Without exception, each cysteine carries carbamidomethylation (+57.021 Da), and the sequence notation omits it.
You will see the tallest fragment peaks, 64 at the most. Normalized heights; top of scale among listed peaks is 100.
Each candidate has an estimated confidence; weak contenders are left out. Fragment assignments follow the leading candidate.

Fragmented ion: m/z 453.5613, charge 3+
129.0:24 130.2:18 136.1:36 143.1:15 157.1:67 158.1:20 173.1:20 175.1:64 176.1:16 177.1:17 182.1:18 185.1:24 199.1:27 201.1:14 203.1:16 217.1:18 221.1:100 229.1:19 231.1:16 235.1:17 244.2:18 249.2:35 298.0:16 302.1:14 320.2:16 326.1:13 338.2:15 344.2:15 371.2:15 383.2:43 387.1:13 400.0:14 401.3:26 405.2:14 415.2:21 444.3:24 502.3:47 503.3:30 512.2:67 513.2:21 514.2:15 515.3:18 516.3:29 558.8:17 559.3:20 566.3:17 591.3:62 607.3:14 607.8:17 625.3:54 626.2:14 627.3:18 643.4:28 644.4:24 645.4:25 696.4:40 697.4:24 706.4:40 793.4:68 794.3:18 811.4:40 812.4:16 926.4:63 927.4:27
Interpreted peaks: 221.1 a2+ | 512.2 y4+ | 157.1 y1-H2O+ | 175.1 y1+ | 926.4 y8+ | 625.3 y5+ | 383.2 y3+ | 811.4 y7+ | 696.4 y6+ | 249.2 b2+ | 927.4 y8+ 13C | 697.4 y6+ 13C | 513.2 y4+ 13C | 415.2 b4-H2O+ or b8-H2O++ | 515.3 b10-H2O++ | 812.4 y7+ 13C | 231.1 b2-H2O+ | 320.2 b3+ | 626.2 y5+ 13C | 405.2 a4+ | 607.3 y5-H2O+
Rank 1: TFALDDAIEAHR, 99%
Molecular formula: C59H91N17O20 | Calculated mass: 1357.6626 Da | Error: -0.4 ppm | Explained intensity: 44% | From protein: Alcohol dehydrogenase, zinc-binding (Tery_1832, Q114I6) | Position in protein: 305-316 | Species: Trichodesmium erythraeum | Observed mass: 1357.662 Da | Order not fixed by the main ion series: T1-F2, A10-H11

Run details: The sample derives from Trichodesmium erythraeum IMS101. Recorded for this sample: strain: IMS101. Protease: trypsin. Measurements were performed with Orbitrap Fusion as the instrument. MS2 resolution: low (0.5 m/z tolerance).